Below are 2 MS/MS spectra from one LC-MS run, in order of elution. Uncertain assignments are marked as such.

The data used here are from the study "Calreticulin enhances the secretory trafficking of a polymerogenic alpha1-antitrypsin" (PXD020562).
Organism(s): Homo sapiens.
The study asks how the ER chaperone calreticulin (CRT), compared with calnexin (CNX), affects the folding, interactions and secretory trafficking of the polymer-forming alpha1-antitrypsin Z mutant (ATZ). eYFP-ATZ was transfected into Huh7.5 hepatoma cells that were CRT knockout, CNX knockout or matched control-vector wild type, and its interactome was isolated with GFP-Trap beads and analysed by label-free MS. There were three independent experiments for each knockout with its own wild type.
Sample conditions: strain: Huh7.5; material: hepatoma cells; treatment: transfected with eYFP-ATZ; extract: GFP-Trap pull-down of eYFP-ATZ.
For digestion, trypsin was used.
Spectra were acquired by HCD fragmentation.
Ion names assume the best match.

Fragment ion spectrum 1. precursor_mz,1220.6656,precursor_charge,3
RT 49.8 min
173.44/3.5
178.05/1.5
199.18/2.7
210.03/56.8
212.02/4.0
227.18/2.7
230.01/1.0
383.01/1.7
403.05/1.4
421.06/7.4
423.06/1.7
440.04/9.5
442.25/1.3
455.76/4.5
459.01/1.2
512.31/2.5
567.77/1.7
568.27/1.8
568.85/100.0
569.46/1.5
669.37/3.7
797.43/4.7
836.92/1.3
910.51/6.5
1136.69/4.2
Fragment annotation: no ion series assigned
Possible peptides: unidentified

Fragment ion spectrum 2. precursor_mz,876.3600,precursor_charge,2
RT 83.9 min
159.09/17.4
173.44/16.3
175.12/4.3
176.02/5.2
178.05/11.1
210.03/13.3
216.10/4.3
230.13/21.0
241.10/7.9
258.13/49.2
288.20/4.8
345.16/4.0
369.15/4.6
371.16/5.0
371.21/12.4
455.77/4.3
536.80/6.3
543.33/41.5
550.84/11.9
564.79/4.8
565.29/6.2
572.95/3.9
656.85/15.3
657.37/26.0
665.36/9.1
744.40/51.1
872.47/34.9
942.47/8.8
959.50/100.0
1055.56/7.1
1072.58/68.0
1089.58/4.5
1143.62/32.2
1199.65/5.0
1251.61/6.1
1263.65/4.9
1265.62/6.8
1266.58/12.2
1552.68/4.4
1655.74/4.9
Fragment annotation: 657.37 y6; 744.40 y7; 872.47 y8; 959.50 y9; 942.47 y9-NH3
Possible peptides:
1. DDDSDDESQSSHTGKK picked at isotope +1, toss-up, 55%